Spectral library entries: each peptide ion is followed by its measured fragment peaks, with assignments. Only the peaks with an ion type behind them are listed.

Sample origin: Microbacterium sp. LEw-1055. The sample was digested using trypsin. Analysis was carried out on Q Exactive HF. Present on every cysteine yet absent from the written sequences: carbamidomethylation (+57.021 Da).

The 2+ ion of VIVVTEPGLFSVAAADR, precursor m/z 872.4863
BEGIN PEAKS
(155.08, 3) <internal-PG>
(171.15, 16) <internal-VV-CO>
(175.12, 27) <y1>
(183.11, 4) <internal-VT-H2O>
(185.16, 58) <a2>
(199.14, 17) <internal-VV>
(201.12, 10) <internal-VT>
(213.09, 5) <internal-TE-H2O>
(213.16, 100) <b2>
(231.10, 5) <internal-TE>
(268.17, 4) <internal-PGL>
(282.18, 13) <internal-VVT-H2O>
(300.19, 5) <internal-VVT>
(312.15, 15) <internal-VTE-H2O>
(312.23, 48) <b3>
(330.16, 6) <internal-VTE>
(432.22, 4) <y4>
(689.36, 4) <y7>
(836.43, 6) <y8>
(1103.58, 94) <y11>
(1232.62, 7) <y12>
(1333.67, 25) <y13>
(1432.74, 10) <y14>
END PEAKS
ID confidence: 99%

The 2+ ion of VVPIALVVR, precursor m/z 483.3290
BEGIN PEAKS
(70.07, 100) <imm(P)>
(72.08, 81) <imm(V)>
(86.10, 43) <imm(L/I)>
(112.09, 2) <imm(R-NH3)>
(158.09, 3) <y1-NH3>
(171.15, 54) <a2>
(175.12, 31) <y1>
(183.15, 98) <internal-PI-CO>
(185.13, 2) <internal-IA>
(199.14, 11) <b2>
(211.14, 26) <internal-PI>
(257.16, 3) <y2-NH3>
(274.19, 5) <y2>
(282.18, 15) <internal-PIA>
(284.20, 2) <internal-ALV>
(373.25, 6) <y3>
(384.26, 2) <y7++>
(395.26, 6) <internal-PIAL>
(486.34, 9) <y4>
(557.38, 69) <y5>
(670.46, 19) <y6>
(767.51, 28) <y7>
END PEAKS
ID confidence: 99%